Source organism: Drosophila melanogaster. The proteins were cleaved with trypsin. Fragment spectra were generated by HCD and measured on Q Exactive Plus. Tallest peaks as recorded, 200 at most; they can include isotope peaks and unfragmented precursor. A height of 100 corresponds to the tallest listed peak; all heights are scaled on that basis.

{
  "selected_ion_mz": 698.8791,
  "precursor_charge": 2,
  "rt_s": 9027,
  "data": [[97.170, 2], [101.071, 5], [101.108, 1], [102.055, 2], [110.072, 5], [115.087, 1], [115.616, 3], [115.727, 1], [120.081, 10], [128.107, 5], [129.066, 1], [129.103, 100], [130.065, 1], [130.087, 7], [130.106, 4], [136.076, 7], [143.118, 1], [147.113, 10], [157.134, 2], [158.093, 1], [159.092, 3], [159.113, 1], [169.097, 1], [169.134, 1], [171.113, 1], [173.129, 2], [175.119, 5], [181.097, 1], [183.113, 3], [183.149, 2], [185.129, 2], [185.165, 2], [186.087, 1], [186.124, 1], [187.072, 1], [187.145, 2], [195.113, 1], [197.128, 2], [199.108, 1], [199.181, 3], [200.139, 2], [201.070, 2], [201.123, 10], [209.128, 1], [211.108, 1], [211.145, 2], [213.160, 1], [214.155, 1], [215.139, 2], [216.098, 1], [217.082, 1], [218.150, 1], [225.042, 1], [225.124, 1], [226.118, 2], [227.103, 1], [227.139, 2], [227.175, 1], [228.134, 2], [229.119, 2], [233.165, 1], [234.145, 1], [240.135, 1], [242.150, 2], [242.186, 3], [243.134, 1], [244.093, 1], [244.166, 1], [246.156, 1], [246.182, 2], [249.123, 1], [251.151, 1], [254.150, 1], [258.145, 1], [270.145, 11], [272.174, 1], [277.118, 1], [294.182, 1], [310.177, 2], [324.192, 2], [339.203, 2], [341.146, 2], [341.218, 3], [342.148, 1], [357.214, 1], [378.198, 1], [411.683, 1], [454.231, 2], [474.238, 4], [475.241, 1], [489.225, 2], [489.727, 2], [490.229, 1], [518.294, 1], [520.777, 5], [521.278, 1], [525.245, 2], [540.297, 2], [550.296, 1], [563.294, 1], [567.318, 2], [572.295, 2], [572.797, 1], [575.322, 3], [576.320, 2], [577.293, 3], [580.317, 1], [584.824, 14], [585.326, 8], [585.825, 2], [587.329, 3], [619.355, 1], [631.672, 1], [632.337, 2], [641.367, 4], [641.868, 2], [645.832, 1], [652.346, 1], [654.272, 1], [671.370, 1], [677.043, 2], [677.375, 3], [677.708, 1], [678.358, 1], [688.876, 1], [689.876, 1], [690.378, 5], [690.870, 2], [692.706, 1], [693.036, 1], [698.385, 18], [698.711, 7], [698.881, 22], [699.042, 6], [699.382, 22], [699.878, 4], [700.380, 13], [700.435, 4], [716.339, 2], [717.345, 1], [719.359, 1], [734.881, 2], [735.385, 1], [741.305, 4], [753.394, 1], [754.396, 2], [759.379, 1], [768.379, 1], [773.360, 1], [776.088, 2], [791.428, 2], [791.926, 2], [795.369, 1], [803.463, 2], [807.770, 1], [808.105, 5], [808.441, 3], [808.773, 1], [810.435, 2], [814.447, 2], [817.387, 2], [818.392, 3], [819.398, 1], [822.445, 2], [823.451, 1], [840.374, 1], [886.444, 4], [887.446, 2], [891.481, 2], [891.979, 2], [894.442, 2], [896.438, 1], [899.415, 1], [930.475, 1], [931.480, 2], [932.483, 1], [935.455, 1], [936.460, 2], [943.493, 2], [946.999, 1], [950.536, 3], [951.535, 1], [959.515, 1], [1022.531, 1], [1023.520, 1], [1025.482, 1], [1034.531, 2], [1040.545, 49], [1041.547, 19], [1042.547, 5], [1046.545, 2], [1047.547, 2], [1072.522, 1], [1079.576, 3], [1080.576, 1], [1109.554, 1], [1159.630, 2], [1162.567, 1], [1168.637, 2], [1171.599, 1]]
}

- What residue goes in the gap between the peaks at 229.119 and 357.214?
  It works out to 128.095, which fits lysine (K) (residue mass 128.095).

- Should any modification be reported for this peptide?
  Reportable modification: yes; N-ethylmaleimide on C9.

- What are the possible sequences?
  DLKPENILC[+125.0477]VK, very strong, 99%

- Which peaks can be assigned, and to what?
  101.11 imm(K)
102.06 imm(E)
129.10 y1-18
130.09 y1-17
130.11 y1-18 13C
147.11 y1
201.12 a2
211.11 b2-18
229.12 b2
246.18 y2
339.20 b3-18
341.15 PEN internal
341.22 NIL internal
342.15 PEN internal 13C
357.21 b3
454.23 PENI internal
474.24 y3
475.24 y3 13C
520.78 y8^2
521.28 y8^2 13C
567.32 PENIL internal
584.82 y9^2
585.33 y9^2 13C
585.83 y9^2 13C2
587.33 y4
641.37 y10^2
641.87 y10^2 13C
689.88 precursor-18^2
698.88 precursor^2
699.38 precursor^2 13C
699.88 precursor^2 13C2
795.37 PENILC[+125.0477] internal
810.44 b7
814.45 y6
943.49 y7
1022.53 y8-18
1023.52 y8-17
1040.55 y8
1041.55 y8 13C
1042.55 y8 13C2
1168.64 y9
Probable second peptide in the scan: GVAFHQQMPLFVSGGDDYK (3+, m/z 699.33): b3 228.13, y2 310.18, y6 654.27, y7 741.31, b7 768.38, y8 840.37, b8 899.42, b10 1109.55